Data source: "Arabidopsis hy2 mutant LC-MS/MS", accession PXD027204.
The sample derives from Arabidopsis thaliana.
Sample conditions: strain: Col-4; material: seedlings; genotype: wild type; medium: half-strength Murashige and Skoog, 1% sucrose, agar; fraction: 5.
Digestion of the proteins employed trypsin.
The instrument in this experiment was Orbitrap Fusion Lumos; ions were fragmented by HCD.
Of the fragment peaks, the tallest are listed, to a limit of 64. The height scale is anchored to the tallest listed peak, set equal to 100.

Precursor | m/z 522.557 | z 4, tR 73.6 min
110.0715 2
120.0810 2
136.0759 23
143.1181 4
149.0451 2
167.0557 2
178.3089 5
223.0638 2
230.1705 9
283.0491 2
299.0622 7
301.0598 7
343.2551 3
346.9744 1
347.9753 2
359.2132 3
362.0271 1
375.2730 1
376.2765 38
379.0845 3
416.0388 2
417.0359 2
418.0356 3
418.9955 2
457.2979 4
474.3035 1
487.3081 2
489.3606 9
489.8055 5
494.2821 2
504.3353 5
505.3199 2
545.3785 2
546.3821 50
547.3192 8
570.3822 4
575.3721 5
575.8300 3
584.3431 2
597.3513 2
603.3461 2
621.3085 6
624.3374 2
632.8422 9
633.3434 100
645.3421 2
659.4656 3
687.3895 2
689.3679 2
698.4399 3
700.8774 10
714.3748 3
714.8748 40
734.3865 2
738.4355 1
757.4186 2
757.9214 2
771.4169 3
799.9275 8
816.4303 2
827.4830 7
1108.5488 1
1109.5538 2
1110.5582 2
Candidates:
1. (+229.16)-IYDK(+229.16)DGDYIGIK(+229.16)	99%
Monoisotopic mass: 2086.1919 Da
Bonds covered: 9 of 11
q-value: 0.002
Taxon: Arabidopsis thaliana
Measured neutral mass: 2086.199 Da
Peaks accounted for: 376.2765 -> y1 | 489.3606 -> y2 | 546.3821 -> y3 | 659.4656 -> y4 | 343.2551 -> b1 | 489.8055 -> b4²⁺ | 547.3192 -> b5²⁺ | 575.8300 -> b6²⁺ | 633.3434 -> b7²⁺ | 714.8748 -> b8²⁺ | 771.4169 -> b9²⁺ | 799.9275 -> b10²⁺ | 624.3374 -> b7-H2O²⁺ | 645.3421 -> int. DK(+229.16)DG | 136.0759 -> imm(Y) | 230.1705 -> cleaved tag